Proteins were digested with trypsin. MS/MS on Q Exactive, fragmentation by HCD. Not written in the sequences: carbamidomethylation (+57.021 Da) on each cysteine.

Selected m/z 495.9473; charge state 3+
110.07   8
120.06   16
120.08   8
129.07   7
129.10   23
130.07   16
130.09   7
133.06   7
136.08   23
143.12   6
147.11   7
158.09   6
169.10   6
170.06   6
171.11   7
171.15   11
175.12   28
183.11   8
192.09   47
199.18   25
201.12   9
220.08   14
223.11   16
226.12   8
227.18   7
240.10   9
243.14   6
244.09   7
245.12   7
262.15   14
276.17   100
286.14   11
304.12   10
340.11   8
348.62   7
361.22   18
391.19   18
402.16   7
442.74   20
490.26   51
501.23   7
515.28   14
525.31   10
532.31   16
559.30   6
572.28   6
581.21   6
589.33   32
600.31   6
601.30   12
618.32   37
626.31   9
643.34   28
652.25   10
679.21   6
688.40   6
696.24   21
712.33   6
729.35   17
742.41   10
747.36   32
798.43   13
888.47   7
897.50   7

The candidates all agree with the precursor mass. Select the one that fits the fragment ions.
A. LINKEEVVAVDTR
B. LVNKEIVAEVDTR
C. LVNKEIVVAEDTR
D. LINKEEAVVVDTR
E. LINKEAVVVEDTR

Result: D, LINKEEAVVVDTR.

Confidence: 99%
Peak assignments: [(175.12, "y1"), (276.17, "y2"), (391.19, "y3"), (490.26, "y4"), (589.33, "y5"), (688.40, "y6"), (888.47, "y8"), (227.18, "b2"), (798.43, "b7"), (897.50, "b8"), (158.09, "y1-17"), (742.41, "y7-17"), (199.18, "a2"), (501.23, "int NKEE")]